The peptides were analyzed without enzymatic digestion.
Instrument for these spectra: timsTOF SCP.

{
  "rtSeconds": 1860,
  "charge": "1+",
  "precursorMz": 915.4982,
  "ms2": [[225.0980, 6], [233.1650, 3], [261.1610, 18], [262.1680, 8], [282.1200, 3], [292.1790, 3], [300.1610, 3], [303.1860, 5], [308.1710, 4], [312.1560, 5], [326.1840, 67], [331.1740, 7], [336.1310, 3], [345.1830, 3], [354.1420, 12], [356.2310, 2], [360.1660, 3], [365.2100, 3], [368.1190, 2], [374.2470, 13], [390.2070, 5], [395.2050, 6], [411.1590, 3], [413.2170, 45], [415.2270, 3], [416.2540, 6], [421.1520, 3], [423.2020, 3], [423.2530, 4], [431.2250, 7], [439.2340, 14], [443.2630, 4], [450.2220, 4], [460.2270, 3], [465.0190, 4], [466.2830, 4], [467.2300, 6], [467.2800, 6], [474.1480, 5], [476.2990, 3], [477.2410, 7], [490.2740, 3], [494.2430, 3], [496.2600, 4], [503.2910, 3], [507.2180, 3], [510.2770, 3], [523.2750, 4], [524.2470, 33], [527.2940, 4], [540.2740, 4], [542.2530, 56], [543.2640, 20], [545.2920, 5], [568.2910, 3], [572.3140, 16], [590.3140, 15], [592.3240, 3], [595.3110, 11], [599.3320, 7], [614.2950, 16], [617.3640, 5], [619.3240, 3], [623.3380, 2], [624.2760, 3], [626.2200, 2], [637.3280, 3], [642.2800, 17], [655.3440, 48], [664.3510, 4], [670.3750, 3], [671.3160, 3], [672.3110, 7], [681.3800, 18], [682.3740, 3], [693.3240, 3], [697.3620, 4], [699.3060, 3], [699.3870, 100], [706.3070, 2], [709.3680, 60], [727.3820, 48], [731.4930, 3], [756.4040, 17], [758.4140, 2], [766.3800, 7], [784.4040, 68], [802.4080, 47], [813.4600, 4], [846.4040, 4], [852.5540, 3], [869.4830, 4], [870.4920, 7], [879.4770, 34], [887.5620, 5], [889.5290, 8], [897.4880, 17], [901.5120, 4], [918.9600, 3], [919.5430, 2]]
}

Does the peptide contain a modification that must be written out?
No, there is none to report.

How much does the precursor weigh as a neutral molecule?
914.491 Da. Working: subtract the proton mass 1.00728 from the m/z, then multiply by 1.

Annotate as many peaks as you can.
225.10 -> SH internal; 233.17 -> a2+; 261.16 -> b2+; 262.17 -> b2+ 13C; 282.12 -> SHG internal; 308.17 -> y3-H2O+; 326.18 -> y3+; 336.13 -> ESH-H2O internal; 354.14 -> ESH internal; 374.25 -> b3+; 390.21 -> FLE internal; 395.21 -> y4-H2O+; 411.16 -> ESHG internal; 413.22 -> y4+; 467.23 -> LESH internal; 477.24 -> FLES internal; 503.29 -> b4+; 524.25 -> y5-H2O+; 572.31 -> b5-H2O+; 637.33 -> y6-H2O+; 655.34 -> y6+; 699.39 -> a6+; 709.37 -> b6-H2O+; 727.38 -> b6+; 756.40 -> a7+; 784.40 -> b7+; 802.41 -> y7+; 897.49 -> parent-H2O+

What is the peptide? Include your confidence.
IFLESHGI [0.99]

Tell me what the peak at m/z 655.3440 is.
What appears at m/z 655.3440 is y6+, namely the last 6 residues (LESHGI), charge 1+.

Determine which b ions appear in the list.
b2, b3, b4, b6 and b7.